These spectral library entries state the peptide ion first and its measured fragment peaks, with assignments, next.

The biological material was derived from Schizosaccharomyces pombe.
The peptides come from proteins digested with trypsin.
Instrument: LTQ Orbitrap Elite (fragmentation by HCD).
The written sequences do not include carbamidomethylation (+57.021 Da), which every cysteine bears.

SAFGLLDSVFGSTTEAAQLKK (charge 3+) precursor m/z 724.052
120.08 Th, 56 immonium F
123.65 Th, 3
129.10 Th, 8 y1-H2O
129.49 Th, 3
131.08 Th, 23 a2
159.08 Th, 20 b2
186.51 Th, 2
205.10 Th, 10 int. FG
216.13 Th, 3
239.46 Th, 2
261.12 Th, 6
273.16 Th, 4
284.12 Th, 4 int. DSV-H2O
288.64 Th, 3
302.14 Th, 2 int. DSV
306.14 Th, 11 b3
318.18 Th, 15 int. FGL
332.89 Th, 4
345.15 Th, 5 b4-H2O
363.17 Th, 10 b4
374.21 Th, 4
444.22 Th, 2
448.25 Th, 7 a5
458.24 Th, 7 b5-H2O
476.25 Th, 12 b5
522.78 Th, 3
523.28 Th, 4
540.30 Th, 3
546.29 Th, 7
548.32 Th, 19
567.31 Th, 10 y11^2
598.64 Th, 2
603.66 Th, 3
607.98 Th, 3
640.22 Th, 4
640.85 Th, 20 y12^2
643.85 Th, 3
644.35 Th, 6
647.68 Th, 5
653.34 Th, 7
658.43 Th, 4 y6
671.36 Th, 21 y19^3
676.40 Th, 3
686.87 Th, 4
690.37 Th, 7 y13^2
693.36 Th, 4
702.70 Th, 8
714.57 Th, 4
718.04 Th, 6 precursor-H2O^3
719.58 Th, 7
719.78 Th, 9
720.18 Th, 4
733.89 Th, 19 y14^2
753.91 Th, 23
763.44 Th, 8
782.39 Th, 4 y15-H2O^2
787.46 Th, 5 y7
791.41 Th, 63
794.90 Th, 6
796.09 Th, 5
801.42 Th, 6
803.91 Th, 4
806.25 Th, 3
827.94 Th, 7
838.93 Th, 5 y16-H2O^2
845.10 Th, 5
845.43 Th, 11
845.75 Th, 5
847.95 Th, 100 y16^2
872.24 Th, 3
883.13 Th, 7
888.51 Th, 6 y8
894.49 Th, 4
895.49 Th, 6 y17-H2O^2
896.98 Th, 3
901.99 Th, 3
902.47 Th, 9
903.14 Th, 3
904.49 Th, 26 y17^2
906.80 Th, 7
907.14 Th, 7
910.98 Th, 7
911.48 Th, 9
929.36 Th, 3
933.00 Th, 98 y18^2
947.00 Th, 4
965.51 Th, 8
970.99 Th, 4
985.38 Th, 3
989.54 Th, 6
1006.54 Th, 49 y19^2
1053.54 Th, 3
1076.59 Th, 5 y10
1133.62 Th, 20 y11
1196.41 Th, 3
1280.68 Th, 23 y12
1281.67 Th, 7
1688.51 Th, 3
1790.59 Th, 4
1958.61 Th, 4
Match probability: 99%

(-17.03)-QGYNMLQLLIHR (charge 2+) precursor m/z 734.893
136.08 Th, 7 immonium Y
175.12 Th, 30 y1
175.13 Th, 1
246.09 Th, 1 int. NM
278.11 Th, 7 int. YN
294.17 Th, 1 y2-H2O
304.13 Th, 3 a3
312.18 Th, 60 y2
332.12 Th, 4 b3
355.23 Th, 2 int. LQL
373.19 Th, 2 int. MLQ
401.15 Th, 9
402.14 Th, 1
418.17 Th, 9 a4
425.26 Th, 46 y3
435.25 Th, 2
446.17 Th, 70 b4
446.79 Th, 7 y7^2
468.32 Th, 2 int. LQLL
484.19 Th, 3
501.21 Th, 12
502.20 Th, 3
512.31 Th, 8 y8^2
532.19 Th, 1
538.35 Th, 41 y4
548.33 Th, 2
549.21 Th, 5 a5
552.31 Th, 2
558.76 Th, 1
560.18 Th, 2 b5-NH3
560.82 Th, 2 y9-NH3^2
569.33 Th, 12 y9^2
577.21 Th, 100 b5
634.40 Th, 1 y5-NH3
645.27 Th, 6
650.86 Th, 6 y10^2
651.43 Th, 48 y5
661.41 Th, 2
662.30 Th, 2
673.27 Th, 4 b6-NH3
684.85 Th, 2
690.29 Th, 31 b6
707.32 Th, 3
717.86 Th, 2
725.88 Th, 9 precursor-H2O^2
726.38 Th, 45 precursor-NH3^2
761.47 Th, 2
762.46 Th, 6 y6-NH3
779.49 Th, 82 y6
789.47 Th, 3
790.46 Th, 2
800.34 Th, 1 b7-H2O
801.32 Th, 4 b7-NH3
818.35 Th, 17 b7
875.54 Th, 3 y7-NH3
892.57 Th, 61 y7
892.70 Th, 1
901.51 Th, 1
902.56 Th, 5
914.41 Th, 3 b8-NH3
931.43 Th, 30 b8
1006.58 Th, 2 y8-NH3
1023.61 Th, 15 y8
1027.49 Th, 2 b9-NH3
1044.51 Th, 7 b9
1137.65 Th, 3 y9
1138.67 Th, 2
1157.59 Th, 1 b10
1266.66 Th, 1
1294.66 Th, 7 b11
1313.67 Th, 1
Match probability: 99%

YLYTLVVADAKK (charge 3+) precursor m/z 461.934
120.08 Th, 1
124.26 Th, 1
129.10 Th, 9 y1-H2O
136.08 Th, 80 immonium Y
147.04 Th, 1
147.11 Th, 4 y1
158.66 Th, 1
171.11 Th, 3 int. VA
171.15 Th, 3 int. VV-CO
171.31 Th, 1
175.12 Th, 5
185.17 Th, 3
186.40 Th, 1
187.11 Th, 6
187.14 Th, 5 int. TL-CO
192.10 Th, 3
198.33 Th, 1
199.11 Th, 1
199.15 Th, 1 int. VV
200.14 Th, 4 int. AK
215.14 Th, 55 int. TL
237.12 Th, 11 int. YT-CO
243.13 Th, 41
247.11 Th, 5 int. YT-H2O
249.16 Th, 63 a2
265.12 Th, 15 int. YT
266.66 Th, 2 y5^2
270.64 Th, 1
275.21 Th, 4 y2
277.15 Th, 23 b2
286.14 Th, 3 int. VAD
304.16 Th, 6
314.21 Th, 2 int. TLV
316.19 Th, 13 y6^2
331.74 Th, 1
343.87 Th, 1
346.24 Th, 10 y3
357.18 Th, 4 int. VADA
358.16 Th, 8
360.19 Th, 16 int. LYT-H2O
365.73 Th, 3 y7^2
370.52 Th, 2
378.20 Th, 10 int. LYT
383.43 Th, 1
386.21 Th, 2
407.58 Th, 2
417.24 Th, 10
422.27 Th, 6 y8^2
431.27 Th, 2
436.10 Th, 1
440.22 Th, 2 b3
449.28 Th, 3
452.24 Th, 2
452.70 Th, 1
459.26 Th, 2
463.79 Th, 3 y9-H2O^2
472.79 Th, 10 y9^2
473.28 Th, 6
477.27 Th, 4 int. YTLV
491.29 Th, 4 int. LYTL
513.27 Th, 2 a4
523.26 Th, 7 b4-H2O
532.31 Th, 45 y5
541.27 Th, 7 b4
545.32 Th, 4 y10-H2O^2
545.82 Th, 5 y10-H2O^2 iso1
554.32 Th, 32 y10^2
564.31 Th, 16
576.32 Th, 2
588.71 Th, 2
590.36 Th, 2
601.86 Th, 3 y11-H2O^2
602.35 Th, 4 y11-NH3^2
610.87 Th, 10 y11^2
626.36 Th, 5 a5
631.38 Th, 56 y6
636.34 Th, 12 b5-H2O
640.33 Th, 2
654.35 Th, 9 b5
679.34 Th, 100
689.28 Th, 2
707.38 Th, 5
723.39 Th, 3
730.44 Th, 34 y7
735.41 Th, 3 b6-H2O
753.41 Th, 7 b6
790.38 Th, 6
808.38 Th, 69
824.43 Th, 3
824.56 Th, 1
825.44 Th, 2
843.53 Th, 21 y8
876.21 Th, 2
901.80 Th, 2
944.58 Th, 13 y9
945.56 Th, 4
1011.15 Th, 2
1035.68 Th, 1
1179.42 Th, 2
1345.58 Th, 2
Match probability: 99%